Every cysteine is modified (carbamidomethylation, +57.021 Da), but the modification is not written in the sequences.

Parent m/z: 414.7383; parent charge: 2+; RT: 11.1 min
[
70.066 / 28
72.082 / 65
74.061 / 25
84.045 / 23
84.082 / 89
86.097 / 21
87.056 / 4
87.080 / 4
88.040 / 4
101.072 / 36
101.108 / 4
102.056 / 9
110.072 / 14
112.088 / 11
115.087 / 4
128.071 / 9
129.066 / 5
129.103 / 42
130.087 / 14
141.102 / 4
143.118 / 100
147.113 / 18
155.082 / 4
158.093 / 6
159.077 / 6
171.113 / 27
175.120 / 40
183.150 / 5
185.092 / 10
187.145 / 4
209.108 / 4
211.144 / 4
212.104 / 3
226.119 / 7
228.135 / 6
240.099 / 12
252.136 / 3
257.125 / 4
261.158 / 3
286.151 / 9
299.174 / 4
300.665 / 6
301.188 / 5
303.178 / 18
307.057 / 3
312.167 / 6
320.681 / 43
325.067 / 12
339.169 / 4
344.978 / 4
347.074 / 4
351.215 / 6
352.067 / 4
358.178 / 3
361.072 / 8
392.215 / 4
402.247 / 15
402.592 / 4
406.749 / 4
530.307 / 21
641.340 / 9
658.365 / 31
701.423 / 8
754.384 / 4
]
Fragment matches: y1 +R at 175.120 | y2 +Q at 303.178 | y3 +V at 402.247 | y4 +Q at 530.307 | y5 +Q at 658.365 | b2 +AV at 171.113 | b3 +Q at 299.174 | y1-17 at 158.093 | y2-17 at 286.151 | y5-17 at 641.340 | a2 at 143.118 | imm. V at 72.082 | imm. Q-17 at 84.045 | imm. Q at 101.072 | imm. R-17 at 112.088
Likeliest peptide: AVQQVQR [98%]
Elemental formula: C34H61N13O11 | Mass error: +0.8 ppm | Matched intensity: 45% | Cleavages seen: 5 of 6 | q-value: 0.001 | From protein: Proteasome maturation protein (POMP, Q9Y244) | Protein positions: 85-91 | Organism: Homo sapiens | Neutral mass: 827.462 Da | Residues whose order the peaks leave open: A1-V2

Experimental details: The sample was prepared from Homo sapiens. Conditions of this sample: time: 7 h; method: label-free. Protease used: trypsin. Fragmented by HCD.